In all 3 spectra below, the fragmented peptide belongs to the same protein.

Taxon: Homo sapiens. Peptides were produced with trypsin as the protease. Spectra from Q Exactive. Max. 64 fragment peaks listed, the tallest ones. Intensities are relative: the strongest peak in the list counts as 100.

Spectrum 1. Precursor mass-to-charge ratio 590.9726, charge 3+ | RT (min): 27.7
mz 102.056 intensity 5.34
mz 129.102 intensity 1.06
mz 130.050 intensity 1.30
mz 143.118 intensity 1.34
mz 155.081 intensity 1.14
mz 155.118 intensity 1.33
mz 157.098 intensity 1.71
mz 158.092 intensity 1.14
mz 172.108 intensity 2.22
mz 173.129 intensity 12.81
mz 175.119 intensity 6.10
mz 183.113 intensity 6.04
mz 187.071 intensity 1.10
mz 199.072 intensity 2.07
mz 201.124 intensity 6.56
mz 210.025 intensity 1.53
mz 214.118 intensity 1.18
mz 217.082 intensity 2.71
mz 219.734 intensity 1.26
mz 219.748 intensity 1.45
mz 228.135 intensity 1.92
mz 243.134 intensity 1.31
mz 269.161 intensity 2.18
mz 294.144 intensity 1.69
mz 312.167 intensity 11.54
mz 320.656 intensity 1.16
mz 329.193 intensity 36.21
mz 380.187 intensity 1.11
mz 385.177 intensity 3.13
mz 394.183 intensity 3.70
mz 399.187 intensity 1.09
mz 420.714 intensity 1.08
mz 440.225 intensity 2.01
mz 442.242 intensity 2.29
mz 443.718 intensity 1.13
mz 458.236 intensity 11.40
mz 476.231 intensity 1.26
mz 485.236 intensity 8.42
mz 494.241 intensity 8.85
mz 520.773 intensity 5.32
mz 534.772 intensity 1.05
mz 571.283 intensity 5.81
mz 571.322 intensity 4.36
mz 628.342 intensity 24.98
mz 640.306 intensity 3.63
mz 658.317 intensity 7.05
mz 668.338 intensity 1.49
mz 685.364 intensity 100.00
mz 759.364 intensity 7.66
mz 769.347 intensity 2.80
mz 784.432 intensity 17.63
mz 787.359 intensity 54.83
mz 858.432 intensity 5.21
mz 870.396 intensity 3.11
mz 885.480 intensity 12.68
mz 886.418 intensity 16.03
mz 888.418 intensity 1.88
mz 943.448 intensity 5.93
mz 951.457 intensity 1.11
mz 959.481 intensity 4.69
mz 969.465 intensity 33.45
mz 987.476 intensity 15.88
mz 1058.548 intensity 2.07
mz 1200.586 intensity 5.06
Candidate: VRGEESEVTVGGLEPGR [0.99]
Peak assignments: {"102.056": "immonium E", "129.102": "internal VG-CO", "155.081": "internal PG", "157.098": "internal VG", "158.092": "y_1-NH3", "173.129": "internal VT-CO", "175.119": "y_1", "183.113": "internal VT-H2O", "187.071": "internal GE", "199.072": "internal ES-H2O", "201.124": "internal VT", "214.118": "internal VGG", "217.082": "internal ES", "228.135": "internal GGL", "243.134": "internal LE", "312.167": "y_3-NH3", "320.656": "b_6-H2O++", "329.193": "y_3", "385.177": "b_7-H2O++", "394.183": "b_7++", "440.225": "y_4-H2O", "442.242": "b_4", "443.718": "b_8++", "458.236": "y_4", "485.236": "b_9-H2O++", "494.241": "b_9++", "534.772": "b_10-H2O++", "571.283": "b_5", "571.322": "y_5", "628.342": "y_6", "640.306": "b_6-H2O", "658.317": "b_6", "668.338": "y_7-NH3", "685.364": "y_7", "759.364": "a_7", "769.347": "b_7-H2O", "784.432": "y_8", "787.359": "b_7", "885.480": "y_9", "959.481": "a_9", "969.465": "b_9-H2O", "987.476": "b_9", "1200.586": "b_12"}

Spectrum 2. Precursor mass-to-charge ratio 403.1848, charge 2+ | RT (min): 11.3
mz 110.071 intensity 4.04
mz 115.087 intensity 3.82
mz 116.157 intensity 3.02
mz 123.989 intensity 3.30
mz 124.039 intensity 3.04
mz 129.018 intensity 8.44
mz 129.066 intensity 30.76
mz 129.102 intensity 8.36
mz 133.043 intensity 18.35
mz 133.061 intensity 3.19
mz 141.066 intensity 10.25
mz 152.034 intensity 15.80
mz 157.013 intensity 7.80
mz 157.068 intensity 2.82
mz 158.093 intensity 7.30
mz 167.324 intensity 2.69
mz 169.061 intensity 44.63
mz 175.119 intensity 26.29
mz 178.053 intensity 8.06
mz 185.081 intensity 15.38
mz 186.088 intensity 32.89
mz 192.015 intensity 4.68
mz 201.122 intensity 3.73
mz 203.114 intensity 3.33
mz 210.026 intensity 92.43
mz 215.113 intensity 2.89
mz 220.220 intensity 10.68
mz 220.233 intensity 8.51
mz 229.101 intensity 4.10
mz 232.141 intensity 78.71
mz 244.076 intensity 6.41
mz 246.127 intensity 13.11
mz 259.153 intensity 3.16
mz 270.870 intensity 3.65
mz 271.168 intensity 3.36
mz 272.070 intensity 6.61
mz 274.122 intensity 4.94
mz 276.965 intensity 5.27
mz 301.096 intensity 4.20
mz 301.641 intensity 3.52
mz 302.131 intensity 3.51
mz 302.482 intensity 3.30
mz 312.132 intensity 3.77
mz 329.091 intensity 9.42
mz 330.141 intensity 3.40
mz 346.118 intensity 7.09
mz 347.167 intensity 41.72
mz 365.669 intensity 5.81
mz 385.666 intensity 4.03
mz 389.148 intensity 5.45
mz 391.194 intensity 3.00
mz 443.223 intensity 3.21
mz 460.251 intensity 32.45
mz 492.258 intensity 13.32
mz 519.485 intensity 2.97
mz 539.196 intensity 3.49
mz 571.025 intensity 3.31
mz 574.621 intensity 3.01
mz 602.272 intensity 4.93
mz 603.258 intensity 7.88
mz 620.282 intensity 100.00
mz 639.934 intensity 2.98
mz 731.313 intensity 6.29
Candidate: GQC[+57.0215]LDGR [0.99]
Peak assignments: {"133.043": "immonium C(cam)", "158.093": "a_2", "169.061": "b_2-NH3", "175.119": "y_1", "186.088": "b_2", "215.113": "y_2-NH3", "232.141": "y_2", "246.127": "internal C[+57.0215]L-CO", "274.122": "internal C[+57.0215]L", "301.641": "y_5-H2O++", "302.131": "y_5-NH3++", "329.091": "b_3-NH3", "330.141": "y_3-NH3", "346.118": "b_3", "347.167": "y_3", "365.669": "y_6-H2O++", "389.148": "internal C[+57.0215]LD", "443.223": "y_4-NH3", "460.251": "y_4", "602.272": "y_5-H2O", "603.258": "y_5-NH3", "620.282": "y_5", "731.313": "y_6-NH3"}

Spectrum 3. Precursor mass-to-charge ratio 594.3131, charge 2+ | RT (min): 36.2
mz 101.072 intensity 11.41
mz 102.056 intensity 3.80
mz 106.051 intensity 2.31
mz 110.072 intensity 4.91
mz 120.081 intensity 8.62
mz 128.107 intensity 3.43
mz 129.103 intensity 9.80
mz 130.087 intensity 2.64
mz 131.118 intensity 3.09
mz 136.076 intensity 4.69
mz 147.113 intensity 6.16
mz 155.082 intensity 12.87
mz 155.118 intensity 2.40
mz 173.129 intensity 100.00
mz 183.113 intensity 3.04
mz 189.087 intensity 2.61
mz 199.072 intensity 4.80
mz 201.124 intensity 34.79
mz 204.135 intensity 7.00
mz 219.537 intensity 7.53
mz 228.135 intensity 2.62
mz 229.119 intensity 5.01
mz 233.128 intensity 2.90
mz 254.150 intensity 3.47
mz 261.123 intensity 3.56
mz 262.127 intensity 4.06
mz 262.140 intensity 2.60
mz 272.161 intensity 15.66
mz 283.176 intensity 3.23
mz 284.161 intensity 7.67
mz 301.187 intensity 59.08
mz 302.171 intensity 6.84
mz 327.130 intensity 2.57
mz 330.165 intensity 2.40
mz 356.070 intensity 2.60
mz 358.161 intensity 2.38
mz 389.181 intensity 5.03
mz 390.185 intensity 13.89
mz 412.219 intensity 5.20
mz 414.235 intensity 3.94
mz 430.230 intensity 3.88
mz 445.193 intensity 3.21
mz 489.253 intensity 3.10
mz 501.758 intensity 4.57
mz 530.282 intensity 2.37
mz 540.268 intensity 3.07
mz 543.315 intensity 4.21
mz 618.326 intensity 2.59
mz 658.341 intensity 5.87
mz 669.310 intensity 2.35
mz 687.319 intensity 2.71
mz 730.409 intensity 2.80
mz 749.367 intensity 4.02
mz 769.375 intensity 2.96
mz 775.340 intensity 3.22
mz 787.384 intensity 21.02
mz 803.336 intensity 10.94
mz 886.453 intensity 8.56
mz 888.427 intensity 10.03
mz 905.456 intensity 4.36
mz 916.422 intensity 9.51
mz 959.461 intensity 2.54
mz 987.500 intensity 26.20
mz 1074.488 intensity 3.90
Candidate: TVTVEDLEPGK [0.99]
Peak assignments: {"102.056": "immonium E", "129.103": "y_1-H2O", "130.087": "y_1-NH3", "147.113": "y_1", "155.082": "internal PG", "173.129": "a_2", "183.113": "b_2-H2O", "201.124": "b_2", "204.135": "y_2", "229.119": "internal VE", "272.161": "y_5++", "283.176": "y_3-H2O", "284.161": "b_3-H2O", "301.187": "y_3", "302.171": "b_3", "330.165": "internal TVE", "358.161": "internal EDL", "412.219": "y_4-H2O", "430.230": "y_4", "445.193": "internal TVED", "530.282": "b_5", "543.315": "y_5", "658.341": "y_6", "769.375": "y_7-H2O", "787.384": "y_7", "886.453": "y_8", "987.500": "y_9"}

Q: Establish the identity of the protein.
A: Tenascin-X (TNXB, P22105).